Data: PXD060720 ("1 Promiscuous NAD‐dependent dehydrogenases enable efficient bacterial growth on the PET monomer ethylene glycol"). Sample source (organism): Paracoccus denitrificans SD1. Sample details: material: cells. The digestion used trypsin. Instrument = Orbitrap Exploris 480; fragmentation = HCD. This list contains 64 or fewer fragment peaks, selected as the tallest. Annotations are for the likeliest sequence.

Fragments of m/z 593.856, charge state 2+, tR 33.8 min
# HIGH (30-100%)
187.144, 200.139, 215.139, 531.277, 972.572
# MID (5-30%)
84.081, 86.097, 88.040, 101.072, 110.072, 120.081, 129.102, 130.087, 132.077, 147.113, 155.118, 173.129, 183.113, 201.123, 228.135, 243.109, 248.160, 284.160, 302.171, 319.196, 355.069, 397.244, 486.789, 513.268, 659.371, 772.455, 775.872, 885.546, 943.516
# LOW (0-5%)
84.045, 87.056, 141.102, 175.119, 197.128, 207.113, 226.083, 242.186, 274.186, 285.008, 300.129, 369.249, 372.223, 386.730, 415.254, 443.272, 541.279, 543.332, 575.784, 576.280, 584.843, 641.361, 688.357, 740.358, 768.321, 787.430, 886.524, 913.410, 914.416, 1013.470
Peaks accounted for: 147.113 = y1 +K, 248.160 = y2 +T, 319.196 = y3 +A, 531.277 = y5 +PD, 659.371 = y6 +K, 772.455 = y7 +I, 386.730 = y7^2+, 885.546 = y8 +I, 443.272 = y8^2+, 972.572 = y9 +S, 486.789 = y9^2+, 543.332 = y10^2+ +L, 215.139 = b2 +TL, 302.171 = b3 +S, 415.254 = b4 +I, 129.102 = y1-18, 130.087 = y1-17, 513.268 = y5-18, 641.361 = y6-18, 197.128 = b2-18, 284.160 = b3-18, 397.244 = b4-18, 187.144 = a2, 173.129 = int(LS-28), 183.113 = int(LS-18), 201.123 = int(LS), 242.186 = int(IK), 84.081 = imm. K-17, 86.097 = imm. L/I, 88.040 = imm. D
Likeliest peptide: TLSIIKPDATK [high, 99%]
PTMs: none; Elemental formula: C53H95N13O17; Explained intensity: 71%; Stretches of unproven order: P7-D8